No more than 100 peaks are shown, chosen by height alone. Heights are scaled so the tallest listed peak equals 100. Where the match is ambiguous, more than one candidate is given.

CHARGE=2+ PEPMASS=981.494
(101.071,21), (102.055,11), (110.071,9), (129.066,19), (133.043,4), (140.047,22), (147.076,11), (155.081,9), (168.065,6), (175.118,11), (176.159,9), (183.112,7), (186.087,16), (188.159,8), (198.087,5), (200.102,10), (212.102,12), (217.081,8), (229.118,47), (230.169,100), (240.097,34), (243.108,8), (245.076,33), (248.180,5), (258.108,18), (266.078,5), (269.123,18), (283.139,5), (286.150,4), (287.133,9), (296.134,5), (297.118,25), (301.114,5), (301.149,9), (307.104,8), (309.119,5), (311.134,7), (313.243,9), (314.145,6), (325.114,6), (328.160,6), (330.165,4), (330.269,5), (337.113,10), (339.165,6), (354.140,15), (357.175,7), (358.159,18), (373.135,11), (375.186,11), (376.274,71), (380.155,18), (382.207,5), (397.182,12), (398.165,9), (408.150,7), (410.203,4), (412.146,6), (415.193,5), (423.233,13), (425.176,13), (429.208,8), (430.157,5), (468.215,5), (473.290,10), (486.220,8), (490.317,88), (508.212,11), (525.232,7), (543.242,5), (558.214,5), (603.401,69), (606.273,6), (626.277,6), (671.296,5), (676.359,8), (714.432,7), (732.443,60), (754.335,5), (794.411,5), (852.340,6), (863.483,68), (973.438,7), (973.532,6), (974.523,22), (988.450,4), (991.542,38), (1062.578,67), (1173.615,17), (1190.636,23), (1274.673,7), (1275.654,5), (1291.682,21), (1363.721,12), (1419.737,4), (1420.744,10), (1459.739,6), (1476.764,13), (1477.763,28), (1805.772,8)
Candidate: LDEQGGATQAQMELNK[TMT6plex]
ID confidence: almost certain, 99%
Theoretical neutral mass: 1960.9727 Da
Protein match: Myosin motor domain-containing protein (NEMVEDRAFT_v1g60683, A7RUF8)
Protein's organism: Nematostella vectensis
Order taken from the database: L1-D2, G6-A7
Ion assignments: 376.274 is y(1) | 490.317 is y(2) | 603.401 is y(3) | 732.443 is y(4) | 863.483 is y(5) | 991.542 is y(6) | 1062.578 is y(7) | 1190.636 is y(8) | 1291.682 is y(9) | 1419.737 is y(11) | 1476.764 is y(12) | 229.118 is b(2) | 358.159 is b(3) | 486.220 is b(4) | 543.242 is b(5) | 671.296 is b(7) | 473.290 is y(2)-NH3 | 714.432 is y(4)-H2O | 973.532 is y(6)-H2O | 974.523 is y(6)-NH3 | 1173.615 is y(8)-NH3 | 1459.739 is y(12)-NH3 | 525.232 is b(5)-H2O | 754.335 is b(8)-H2O | 330.165 is a(3) | 129.066 is internal GA | 186.087 is internal QG | 200.102 is internal QA | 217.081 is internal DE-CO | 240.097 is internal EQ-H2O | 243.108 is internal QGG | 245.076 is internal DE | 258.108 is internal EQ | 283.139 is internal ATQ-H2O | 287.133 is internal GGAT | 301.149 is internal ATQ | 314.145 is internal QGGA | 328.160 is internal QAQ | 339.165 is internal ELN-H2O | 357.175 is internal ELN | 373.135 is internal DEQ | 429.208 is internal TQAQ | 430.157 is internal DEQG | 101.071 is imm Q | 102.055 is imm E | 230.169 is whole tag

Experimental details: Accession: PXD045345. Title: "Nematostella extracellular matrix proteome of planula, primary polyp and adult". The specimen is from Nematostella vectensis. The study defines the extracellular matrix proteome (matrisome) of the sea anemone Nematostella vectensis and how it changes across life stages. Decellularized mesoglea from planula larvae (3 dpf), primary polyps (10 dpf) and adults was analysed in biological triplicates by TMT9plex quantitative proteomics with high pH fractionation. Sample conditions: material: decellularized mesoglea (extracellular matrix). Peptides were produced with trypsin as the protease. Measurements were performed with Q Exactive as the instrument.